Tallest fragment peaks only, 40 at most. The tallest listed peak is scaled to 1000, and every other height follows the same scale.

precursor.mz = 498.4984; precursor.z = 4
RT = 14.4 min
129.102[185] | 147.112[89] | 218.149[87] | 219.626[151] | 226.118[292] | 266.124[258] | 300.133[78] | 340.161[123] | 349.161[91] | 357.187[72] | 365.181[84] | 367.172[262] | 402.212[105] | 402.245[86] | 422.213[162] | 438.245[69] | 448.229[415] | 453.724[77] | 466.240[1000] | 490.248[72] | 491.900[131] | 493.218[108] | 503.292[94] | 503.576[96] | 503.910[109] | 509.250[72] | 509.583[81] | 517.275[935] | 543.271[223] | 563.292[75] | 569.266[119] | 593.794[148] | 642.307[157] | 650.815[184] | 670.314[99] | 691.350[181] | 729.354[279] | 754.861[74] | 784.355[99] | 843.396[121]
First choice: HQTVPQNTGGKNPDPW[Oxidation]AK (prob. 55%); else HQTVPQNTGGKNPDP[Oxidation]WAK (prob. 20%)
Peak labels for the first candidate:
129.102[185] "y1-H2O" | 147.112[89] "y1" | 218.149[87] "y2" | 219.626[151] "?" | 226.118[292] "internal-PQ" | 266.124[258] "b2" | 300.133[78] "internal-PW[Oxidation]" | 340.161[123] "internal-PQN" | 349.161[91] "b3-H2O" | 357.187[72] "internal-GGKN" | 365.181[84] "y6²⁺" | 367.172[262] "b3" | 402.212[105] "y3-H2O" | 402.245[86] "?" | 422.213[162] "?" | 438.245[69] "a4" | 448.229[415] "b4-H2O" | 453.724[77] "b8²⁺" | 466.240[1000] "b4" | 490.248[72] "?" | 491.900[131] "?" | 493.218[108] "?" | 503.292[94] "?" | 503.576[96] "?" | 503.910[109] "?" | 509.250[72] "y14³⁺" | 509.583[81] "y14³⁺ iso1" | 517.275[935] "y4" | 543.271[223] "y10²⁺" | 563.292[75] "b5" | 569.266[119] "?" | 593.794[148] "y11²⁺" | 642.307[157] "y12-NH3²⁺" | 650.815[184] "y12²⁺" | 670.314[99] "?" | 691.350[181] "b6" | 729.354[279] "y6" | 754.861[74] "y14-NH3²⁺" | 784.355[99] "?" | 843.396[121] "y7"

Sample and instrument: The sample: organism: Homo sapiens; material: purified holo-transferrin coupled to thiorhodamine singlet oxygen generator; biocytin-hydrazide: none; method: nanoLC reversed phase C18, Orbitrap Fusion Lumos, data-dependent acquisition. The peptides result from digestion with trypsin. Fragmentation used: HCD.